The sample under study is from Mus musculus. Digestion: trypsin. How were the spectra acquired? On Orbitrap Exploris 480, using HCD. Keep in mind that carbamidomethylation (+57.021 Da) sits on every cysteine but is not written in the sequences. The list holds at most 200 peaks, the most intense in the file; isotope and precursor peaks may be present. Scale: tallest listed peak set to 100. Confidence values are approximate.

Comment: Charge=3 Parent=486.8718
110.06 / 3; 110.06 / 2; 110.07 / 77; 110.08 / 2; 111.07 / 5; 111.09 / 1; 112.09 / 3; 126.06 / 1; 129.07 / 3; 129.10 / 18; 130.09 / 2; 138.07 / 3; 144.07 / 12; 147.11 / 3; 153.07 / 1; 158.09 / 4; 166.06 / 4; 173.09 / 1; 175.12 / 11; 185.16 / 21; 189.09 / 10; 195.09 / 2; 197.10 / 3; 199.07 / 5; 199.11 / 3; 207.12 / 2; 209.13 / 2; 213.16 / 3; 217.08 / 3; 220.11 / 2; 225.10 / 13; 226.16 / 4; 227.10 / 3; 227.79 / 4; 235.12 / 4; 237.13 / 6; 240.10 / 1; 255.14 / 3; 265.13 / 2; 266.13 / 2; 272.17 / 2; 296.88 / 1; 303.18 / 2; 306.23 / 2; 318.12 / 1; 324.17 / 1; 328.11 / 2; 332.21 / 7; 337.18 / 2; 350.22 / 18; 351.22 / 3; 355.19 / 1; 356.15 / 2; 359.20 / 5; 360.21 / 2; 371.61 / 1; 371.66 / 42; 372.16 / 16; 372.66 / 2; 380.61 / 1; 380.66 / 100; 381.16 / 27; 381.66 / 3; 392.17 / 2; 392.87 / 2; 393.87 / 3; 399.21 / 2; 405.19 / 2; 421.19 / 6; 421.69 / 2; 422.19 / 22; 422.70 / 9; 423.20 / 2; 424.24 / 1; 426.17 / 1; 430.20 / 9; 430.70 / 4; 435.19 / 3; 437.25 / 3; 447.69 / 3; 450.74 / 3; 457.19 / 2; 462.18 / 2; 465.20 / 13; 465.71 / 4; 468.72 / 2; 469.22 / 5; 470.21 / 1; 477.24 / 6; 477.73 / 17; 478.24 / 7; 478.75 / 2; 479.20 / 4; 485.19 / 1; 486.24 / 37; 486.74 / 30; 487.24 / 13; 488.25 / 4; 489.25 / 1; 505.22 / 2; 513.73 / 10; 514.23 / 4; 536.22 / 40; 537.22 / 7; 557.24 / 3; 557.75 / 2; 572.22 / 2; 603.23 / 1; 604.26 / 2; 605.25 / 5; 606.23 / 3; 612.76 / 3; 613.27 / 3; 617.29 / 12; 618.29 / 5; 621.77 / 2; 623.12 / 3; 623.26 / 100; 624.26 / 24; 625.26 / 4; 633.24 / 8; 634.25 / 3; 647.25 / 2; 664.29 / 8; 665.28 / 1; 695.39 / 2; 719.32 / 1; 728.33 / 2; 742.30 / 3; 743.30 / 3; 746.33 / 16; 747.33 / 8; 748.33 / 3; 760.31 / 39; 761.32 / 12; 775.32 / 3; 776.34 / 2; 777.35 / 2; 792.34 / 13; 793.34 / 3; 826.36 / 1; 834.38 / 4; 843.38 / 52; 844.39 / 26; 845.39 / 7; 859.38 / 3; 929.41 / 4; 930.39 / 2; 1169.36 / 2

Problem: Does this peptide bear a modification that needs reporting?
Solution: None.

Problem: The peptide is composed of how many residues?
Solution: 12 residues.

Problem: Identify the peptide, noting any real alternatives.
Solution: DTESPHQQCSNR - high, 99%

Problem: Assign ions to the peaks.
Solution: 110.07 imm. H; 111.07 imm. H 13C; 112.09 imm. R-17; 158.09 y_1-17; 175.12 y_1; 189.09 a_2; 199.07 b_2-18; 217.08 b_2; 328.11 b_3-18; 465.20 y_7^2; 465.71 y_7^2 13C; 505.22 y_8-17^2; 513.73 y_8^2; 514.23 y_8^2 13C; 536.22 y_4; 537.22 y_4 13C; 557.24 y_9^2; 557.75 y_9^2 13C; 612.76 y_10-18^2; 613.27 y_10-18^2 13C; 621.77 y_10^2; 647.25 y_5-17; 664.29 y_5; 665.28 y_5 13C; 775.32 y_6-17; 792.34 y_6; 793.34 y_6 13C; 929.41 y_7